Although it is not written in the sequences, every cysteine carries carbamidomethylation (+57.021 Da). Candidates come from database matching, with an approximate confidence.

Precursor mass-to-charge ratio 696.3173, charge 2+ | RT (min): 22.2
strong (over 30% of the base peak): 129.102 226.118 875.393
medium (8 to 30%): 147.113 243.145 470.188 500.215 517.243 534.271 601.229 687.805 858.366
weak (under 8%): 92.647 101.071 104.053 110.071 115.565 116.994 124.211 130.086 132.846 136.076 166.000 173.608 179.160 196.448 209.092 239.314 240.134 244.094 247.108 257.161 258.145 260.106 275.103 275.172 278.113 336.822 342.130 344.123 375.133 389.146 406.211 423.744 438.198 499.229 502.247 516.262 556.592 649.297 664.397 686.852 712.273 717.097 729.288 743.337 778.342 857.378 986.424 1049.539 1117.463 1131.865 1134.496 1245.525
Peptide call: [Gln->pyro-Glu]-QYNKPEDQMQK, 99%
Theoretical neutral mass: 1390.6187 Da; Mass error: +1.0 ppm; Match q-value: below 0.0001; Protein's organism: Prevotella intermedia
What each peak is: 147.113 (y1), 275.172 (y2), 406.211 (y3), 534.271 (y4), 649.297 (y5), 778.342 (y6), 875.393 (y7), 438.198 (y7^2), 502.247 (y8^2), 275.103 (b2), 389.146 (b3), 517.243 (b4), 743.337 (b6), 858.366 (b7), 986.424 (b8), 1117.463 (b9), 1245.525 (b10), 129.102 (y1-H2O), 130.086 (y1-NH3), 257.161 (y2-H2O), 258.145 (y2-NH3), 516.262 (y4-H2O), 857.378 (y7-H2O), 499.229 (b4-H2O), 500.215 (b4-NH3), 247.108 (a2), 687.805 (p-NH3^2), 243.145 (int(NK)), 244.094 (int(DQ)), 260.106 (int(QM)), 278.113 (int(YN)), 342.130 (int(PED)), 375.133 (int(DQM)), 470.188 (int(PEDQ)), 601.229 (int(PEDQM)), 729.288 (int(PEDQMQ)), 101.071 (Q immonium), 104.053 (M immonium), 136.076 (Y immonium)

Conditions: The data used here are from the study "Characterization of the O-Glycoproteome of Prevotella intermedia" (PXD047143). Taxon: Prevotella intermedia ATCC 25611 = DSM 20706. Recorded for this sample: strain: ATCC 25611. The protein sample was treated with trypsin for digestion. Tandem mass spectra were obtained on Orbitrap Fusion Lumos.